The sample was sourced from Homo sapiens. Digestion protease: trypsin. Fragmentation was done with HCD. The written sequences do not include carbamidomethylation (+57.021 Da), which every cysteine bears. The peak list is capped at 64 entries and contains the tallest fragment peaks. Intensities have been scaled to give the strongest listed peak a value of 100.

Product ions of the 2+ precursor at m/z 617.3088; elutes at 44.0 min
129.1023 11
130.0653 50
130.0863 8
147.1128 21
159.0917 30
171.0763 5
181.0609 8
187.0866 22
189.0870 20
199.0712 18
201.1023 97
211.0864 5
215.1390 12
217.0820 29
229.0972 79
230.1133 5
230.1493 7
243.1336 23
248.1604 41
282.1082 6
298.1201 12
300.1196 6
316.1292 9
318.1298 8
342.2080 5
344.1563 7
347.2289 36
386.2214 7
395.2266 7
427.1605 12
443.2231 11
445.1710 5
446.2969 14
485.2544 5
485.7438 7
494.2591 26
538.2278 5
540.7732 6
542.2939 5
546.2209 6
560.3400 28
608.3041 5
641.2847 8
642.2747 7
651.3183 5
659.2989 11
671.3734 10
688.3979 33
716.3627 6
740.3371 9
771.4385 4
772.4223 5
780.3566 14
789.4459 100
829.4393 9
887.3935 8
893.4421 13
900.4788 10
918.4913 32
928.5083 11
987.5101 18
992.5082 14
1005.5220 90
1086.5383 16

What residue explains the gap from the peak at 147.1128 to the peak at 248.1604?
That is a gap of 101.0476, so it matches threonine (T) (residue mass 101.0477).

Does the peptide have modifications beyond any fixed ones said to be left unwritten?
Yes. The peptide carries the following: acetylation on the N-terminus.

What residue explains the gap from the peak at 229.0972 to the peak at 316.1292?
The residue mass of serine (S) is 87.0320, which matches the gap of 87.0320.

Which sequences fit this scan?
(+42.01)-WSETQNVVTK - 0.99

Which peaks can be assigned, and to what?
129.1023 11 y1-H2O
130.0653 50 ?
130.0863 8 y1-NH3
147.1128 21 y1
159.0917 30 Imm-W
171.0763 5 ?
181.0609 8 ?
187.0866 22 ?
189.0870 20 internal SE-CO
199.0712 18 internal SE-H2O
201.1023 97 a1
211.0864 5 ?
215.1390 12 ?
217.0820 29 internal SE
229.0972 79 b1
230.1133 5 internal TQ
230.1493 7 y2-H2O
243.1336 23 ?
248.1604 41 y2
282.1082 6 ?
298.1201 12 b2-H2O
300.1196 6 internal SET-H2O
316.1292 9 b2
318.1298 8 internal SET
342.2080 5 ?
344.1563 7 internal TQN
347.2289 36 y3
386.2214 7 y7-H2O++
395.2266 7 y7++
427.1605 12 b3-H2O
443.2231 11 internal TQNV
445.1710 5 b3
446.2969 14 y4
485.2544 5 ?
485.7438 7 ?
494.2591 26 y9-H2O++
538.2278 5 ?
540.7732 6 ?
542.2939 5 ?
546.2209 6 b4
560.3400 28 y5
608.3041 5 parent-H2O++
641.2847 8 ?
642.2747 7 ?
651.3183 5 ?
659.2989 11 ?
671.3734 10 y6-NH3
688.3979 33 y6
716.3627 6 ?
740.3371 9 ?
771.4385 4 y7-H2O
772.4223 5 y7-NH3
780.3566 14 ?
789.4459 100 y7
829.4393 9 ?
887.3935 8 b7
893.4421 13 ?
900.4788 10 y8-H2O
918.4913 32 y8
928.5083 11 ?
987.5101 18 y9-H2O
992.5082 14 ?
1005.5220 90 y9
1086.5383 16 ?

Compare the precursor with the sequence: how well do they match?
The theoretical m/z is 617.3091, which gives an error of -0.5 ppm.

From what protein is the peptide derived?
Coiled-coil domain-containing protein 43 (CCDC43, Q96MW1), residues 84 to 93.